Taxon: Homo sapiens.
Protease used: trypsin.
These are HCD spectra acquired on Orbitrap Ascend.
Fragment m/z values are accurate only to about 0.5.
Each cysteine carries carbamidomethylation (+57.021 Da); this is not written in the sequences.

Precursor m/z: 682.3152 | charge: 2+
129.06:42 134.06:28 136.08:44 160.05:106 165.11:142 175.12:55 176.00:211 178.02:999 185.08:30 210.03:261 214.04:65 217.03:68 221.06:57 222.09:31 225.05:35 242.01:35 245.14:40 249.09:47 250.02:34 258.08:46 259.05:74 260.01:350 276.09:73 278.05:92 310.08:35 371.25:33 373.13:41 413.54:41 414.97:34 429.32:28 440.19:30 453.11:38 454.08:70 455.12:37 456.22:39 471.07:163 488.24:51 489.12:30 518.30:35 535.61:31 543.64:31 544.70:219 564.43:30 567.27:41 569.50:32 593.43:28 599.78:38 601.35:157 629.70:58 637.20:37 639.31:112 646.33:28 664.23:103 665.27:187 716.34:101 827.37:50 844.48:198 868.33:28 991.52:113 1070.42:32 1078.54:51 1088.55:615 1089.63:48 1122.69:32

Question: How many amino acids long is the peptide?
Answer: 12 amino acid residues.

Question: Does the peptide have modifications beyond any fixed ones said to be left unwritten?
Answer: Yes, specifically a heavy SILAC label on R12.

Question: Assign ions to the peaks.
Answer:
- y1 +R[Label:13C(6)15N(4)], 185.08
- y6, 601.35
- y7 +D, 716.34
- y8 +Q, 844.48
- y9 +F, 991.52
- y10 +P, 1088.55
- y10++, 544.70
- b2 +FQ, 276.09
- y4-NH3, 440.19
- y8-NH3, 827.37
- b2-H2O, 258.08
- y10 13C, 1089.63

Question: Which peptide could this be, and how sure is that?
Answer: FQPFQDGSSGQR[Label:13C(6)15N(4)]
Chance of being right: 99%